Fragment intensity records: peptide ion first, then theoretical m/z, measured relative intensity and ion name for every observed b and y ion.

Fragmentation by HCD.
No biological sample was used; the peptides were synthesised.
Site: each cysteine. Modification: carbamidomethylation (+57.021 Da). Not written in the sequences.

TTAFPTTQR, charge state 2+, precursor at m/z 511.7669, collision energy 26
203.10 : 15 [b2]
274.14 : 17 [b3]
301.67 : 12 [y5²⁺]
303.18 : 1 [y2]
375.20 : 9 [y6²⁺]
404.23 : 1 [y3]
410.72 : 1 [y7²⁺]
421.21 : 6 [b4]
461.24 : 1 [y8²⁺]
505.27 : 4 [y4]
518.26 : 1 [b5]
602.33 : 100 [y5]
749.39 : 25 [y6]
820.43 : 41 [y7]
921.48 : 1 [y8]

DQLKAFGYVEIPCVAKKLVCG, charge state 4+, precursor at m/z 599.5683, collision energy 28
236.07 : 8 [y2]
243.14 : 2 [b4²⁺]
244.09 : 17 [b2]
335.14 : 2 [y3]
357.18 : 4 [b3]
377.87 : 5 [y10³⁺]
380.70 : 2 [b7²⁺]
462.23 : 9 [b8²⁺]
491.60 : 12 [y13³⁺]
511.77 : 2 [b9²⁺]
517.78 : 2 [y9²⁺]
545.96 : 3 [y14³⁺]
556.31 : 5 [b5]
566.30 : 100 [y10²⁺]
576.29 : 4 [b10²⁺]
622.85 : 31 [y11²⁺]
680.37 : 15 [y18³⁺]
687.37 : 90 [y12²⁺]
703.38 : 4 [b6]
718.06 : 25 [y19³⁺]
736.90 : 38 [y13²⁺]
760.40 : 19 [b7]
775.45 : 3 [y7]
818.43 : 4 [y14²⁺]
846.94 : 4 [y15²⁺]
874.52 : 2 [y8]
920.48 : 2 [y16²⁺]
923.46 : 24 [b8]
956.00 : 3 [y17²⁺]
1131.60 : 6 [y10]
1151.57 : 2 [b10]

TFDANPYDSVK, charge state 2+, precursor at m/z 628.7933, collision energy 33
147.11 : 34 [y1]
246.18 : 7 [y2]
249.12 : 46 [b2]
333.21 : 17 [y3]
354.68 : 3 [y6²⁺]
364.15 : 49 [b3]
435.19 : 10 [b4]
448.24 : 13 [y4]
549.23 : 4 [b5]
611.30 : 16 [y5]
708.36 : 100 [y6]
822.40 : 29 [y7]
893.44 : 32 [y8]
1008.46 : 79 [y9]

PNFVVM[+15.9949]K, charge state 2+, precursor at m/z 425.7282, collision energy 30
147.11 : 35 [y1]
212.10 : 100 [b2]
294.15 : 75 [y2]
359.17 : 46 [b3]
393.22 : 82 [y3]
458.24 : 31 [b4]
492.29 : 31 [y4]
557.31 : 13 [b5]
639.35 : 49 [y5]
753.40 : 60 [y6]

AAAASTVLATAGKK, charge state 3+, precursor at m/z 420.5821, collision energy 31
143.08 : 100 [b2]
147.11 : 43 [y1]
214.12 : 21 [b3]
285.16 : 10 [b4]
332.23 : 9 [y3]
403.27 : 14 [y4]
444.78 : 11 [y9²⁺]
488.30 : 23 [y10²⁺]
504.31 : 34 [y5]
523.81 : 27 [y11²⁺]
559.33 : 20 [y12²⁺]
575.35 : 65 [y6]
688.44 : 97 [y7]
787.50 : 34 [y8]
888.55 : 15 [y9]
975.58 : 22 [y10]

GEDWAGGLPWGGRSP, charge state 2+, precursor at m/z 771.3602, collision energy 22
116.07 : 3 [y1]
187.07 : 1 [b2]
203.10 : 4 [y2]
302.10 : 5 [b3]
359.20 : 1 [y3]
416.23 : 5 [y4]
473.25 : 14 [y5]
488.18 : 4 [b4]
559.21 : 16 [b5]
616.24 : 4 [b6]
620.81 : 7 [y12²⁺]
659.33 : 3 [y6]
670.31 : 3 [b13²⁺]
673.26 : 4 [b7]
678.33 : 4 [y13²⁺]
713.83 : 14 [b14²⁺]
756.38 : 100 [y7]
786.34 : 43 [b8]
869.46 : 5 [y8]
883.39 : 2 [b9]
926.48 : 9 [y9]
983.51 : 34 [y10]
1054.54 : 16 [y11]
1069.47 : 7 [b10]
1126.50 : 3 [b11]
1339.62 : 2 [b13]
1426.65 : 1 [b14]

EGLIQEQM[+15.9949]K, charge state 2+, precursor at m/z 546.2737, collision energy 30
147.11 : 65 [y1]
187.07 : 44 [b2]
294.15 : 17 [y2]
300.16 : 53 [b3]
340.16 : 10 [y5²⁺]
396.70 : 11 [y6²⁺]
453.24 : 12 [y7²⁺]
551.25 : 32 [y4]
679.31 : 100 [y5]
792.39 : 40 [y6]

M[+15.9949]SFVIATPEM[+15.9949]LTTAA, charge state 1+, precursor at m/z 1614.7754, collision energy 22
481.21 : 3 [b4]
594.30 : 4 [b5]
665.33 : 4 [b6]
766.38 : 17 [b7]
849.40 : 100 [y8]
950.45 : 37 [y9]
992.48 : 7 [b9]
1021.49 : 23 [y10]
1134.57 : 10 [y11]
1139.51 : 10 [b10]
1233.64 : 2 [y12]
1252.60 : 19 [b11]
1353.64 : 13 [b12]
1454.69 : 10 [b13]
1525.73 : 26 [b14]